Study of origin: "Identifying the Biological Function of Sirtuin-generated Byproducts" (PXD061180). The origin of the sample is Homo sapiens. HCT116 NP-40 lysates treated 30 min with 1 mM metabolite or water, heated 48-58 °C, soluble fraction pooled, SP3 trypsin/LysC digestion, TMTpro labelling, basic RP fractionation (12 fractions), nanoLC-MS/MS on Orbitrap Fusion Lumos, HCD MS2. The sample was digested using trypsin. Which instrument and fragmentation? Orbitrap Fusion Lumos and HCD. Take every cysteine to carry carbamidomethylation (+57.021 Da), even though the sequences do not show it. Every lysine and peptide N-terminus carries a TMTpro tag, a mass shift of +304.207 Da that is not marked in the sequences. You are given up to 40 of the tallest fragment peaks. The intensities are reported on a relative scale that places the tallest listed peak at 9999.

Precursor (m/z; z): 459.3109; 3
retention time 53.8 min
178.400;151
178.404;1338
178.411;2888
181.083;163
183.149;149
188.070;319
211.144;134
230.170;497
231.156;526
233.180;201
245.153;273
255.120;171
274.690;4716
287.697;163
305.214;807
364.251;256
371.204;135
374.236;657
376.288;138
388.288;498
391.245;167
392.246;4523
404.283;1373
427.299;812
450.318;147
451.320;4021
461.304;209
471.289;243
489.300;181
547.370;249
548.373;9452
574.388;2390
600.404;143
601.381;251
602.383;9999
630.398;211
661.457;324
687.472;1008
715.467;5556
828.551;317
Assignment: SPILLPK (prob. 0.98)
PTMs: only the fixed ones; Calculated monoisotopic mass: 1374.9096 Da; Explained intensity: 79%; Stretches of unproven order: none
Assigned peaks: 183.15 = internal PI-CO | 211.14 = internal PI | 274.69 = y(2)++ | 305.21 = tag ion | 364.25 = a(1)+ | 392.25 = b(1)+ | 451.32 = y(1)+ | 461.30 = a(2)+ | 471.29 = b(2)-H2O+ | 489.30 = b(2)+ | 548.37 = y(2)+ | 574.39 = a(3)+ | 602.38 = b(3)+ | 661.46 = y(3)+ | 687.47 = a(4)+ | 715.47 = b(4)+ | 828.55 = b(5)+